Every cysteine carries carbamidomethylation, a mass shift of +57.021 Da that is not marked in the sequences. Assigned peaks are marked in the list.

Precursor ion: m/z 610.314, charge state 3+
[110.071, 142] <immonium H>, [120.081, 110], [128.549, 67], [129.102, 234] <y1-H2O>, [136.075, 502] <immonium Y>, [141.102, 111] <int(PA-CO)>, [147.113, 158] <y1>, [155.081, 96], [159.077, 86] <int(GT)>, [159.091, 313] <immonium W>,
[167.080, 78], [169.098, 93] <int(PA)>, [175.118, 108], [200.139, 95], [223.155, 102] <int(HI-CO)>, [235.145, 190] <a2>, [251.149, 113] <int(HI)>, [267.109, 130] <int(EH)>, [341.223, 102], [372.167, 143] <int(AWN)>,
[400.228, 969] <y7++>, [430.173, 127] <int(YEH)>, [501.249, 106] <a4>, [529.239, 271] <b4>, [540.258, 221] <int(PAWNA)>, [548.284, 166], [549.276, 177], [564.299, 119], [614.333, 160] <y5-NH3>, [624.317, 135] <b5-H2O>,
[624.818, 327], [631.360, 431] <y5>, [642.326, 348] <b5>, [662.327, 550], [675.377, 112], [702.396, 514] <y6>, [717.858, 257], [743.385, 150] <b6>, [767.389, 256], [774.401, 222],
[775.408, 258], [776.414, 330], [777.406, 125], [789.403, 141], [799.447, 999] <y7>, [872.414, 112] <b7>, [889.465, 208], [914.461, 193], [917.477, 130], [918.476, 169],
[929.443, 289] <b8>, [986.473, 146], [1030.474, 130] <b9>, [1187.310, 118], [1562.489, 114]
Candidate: VYEHITEGTPAWNALK [confident, 99%]
Mods: none | Calculated mass: 1827.9155 Da | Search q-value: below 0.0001 | Order not shown by the fragments: V1-H4, W12-L15

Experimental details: Taxon: Toxoplasma gondii ME49. Experimental condition: strain: ME49; extract: in-gel tryptic digest. Protein digestion was performed with trypsin. Source instrument: Orbitrap Eclipse.